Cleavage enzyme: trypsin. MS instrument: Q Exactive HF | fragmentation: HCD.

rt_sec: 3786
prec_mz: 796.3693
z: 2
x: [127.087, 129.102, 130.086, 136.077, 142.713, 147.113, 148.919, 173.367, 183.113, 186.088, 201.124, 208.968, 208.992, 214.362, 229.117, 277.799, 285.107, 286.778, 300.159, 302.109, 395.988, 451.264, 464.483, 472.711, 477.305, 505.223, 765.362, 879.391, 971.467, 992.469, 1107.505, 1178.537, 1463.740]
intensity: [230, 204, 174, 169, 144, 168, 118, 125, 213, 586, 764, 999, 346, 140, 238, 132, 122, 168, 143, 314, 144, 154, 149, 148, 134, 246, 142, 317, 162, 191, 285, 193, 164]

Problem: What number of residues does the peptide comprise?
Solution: It has 14 residues.

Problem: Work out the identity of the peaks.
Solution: 147.113 (y(1) +K); 505.223 (y(4) +DQD); 879.391 (y(7) +NM[Oxidation]I); 992.469 (y(8) +L); 1107.505 (y(9) +D); 1178.537 (y(10) +A); 229.117 (b(2) +EV); 300.159 (b(3) +A); 129.102 (y(1)-H2O); 130.086 (y(1)-NH3); 201.124 (a(2))

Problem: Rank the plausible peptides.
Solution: EVANADLNM[Oxidation]IDQDK (confidence 0.99)

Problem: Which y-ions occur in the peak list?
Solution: y1, y4, y7, y8, y9 and y10.